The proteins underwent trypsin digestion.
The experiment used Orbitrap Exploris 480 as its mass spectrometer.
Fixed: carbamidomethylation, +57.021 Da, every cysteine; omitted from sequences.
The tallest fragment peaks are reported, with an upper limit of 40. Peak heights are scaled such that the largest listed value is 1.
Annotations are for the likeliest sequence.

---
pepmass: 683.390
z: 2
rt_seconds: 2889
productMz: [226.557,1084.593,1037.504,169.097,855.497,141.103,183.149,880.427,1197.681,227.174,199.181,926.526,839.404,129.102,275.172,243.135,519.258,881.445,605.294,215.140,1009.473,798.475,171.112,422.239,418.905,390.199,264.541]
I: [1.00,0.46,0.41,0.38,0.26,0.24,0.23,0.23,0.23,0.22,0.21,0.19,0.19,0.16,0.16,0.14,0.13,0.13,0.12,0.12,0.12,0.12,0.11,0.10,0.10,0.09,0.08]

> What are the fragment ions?
y1-H2O = 129.10, a2 = 141.10, b2 = 169.10, y3 = 275.17, y4 = 390.20, b5-H2O = 422.24, y8 = 798.48, y9 = 855.50, y10 = 926.53, y12 = 1084.59, y13 = 1197.68

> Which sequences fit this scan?
APIGTAGPVLVDGAK 99%

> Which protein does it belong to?
Alpha-L-rhamnosidase six-hairpin glycosidase domain-containing protein (FOMPIDRAFT_145400, S8DQD7, Fomitopsis schrenkii), residues 235 to 249.

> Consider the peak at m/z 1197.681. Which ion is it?
m/z 1197.681, ion y13, the last 13 residues (IGTAGPVLVDGAK), charge 1+.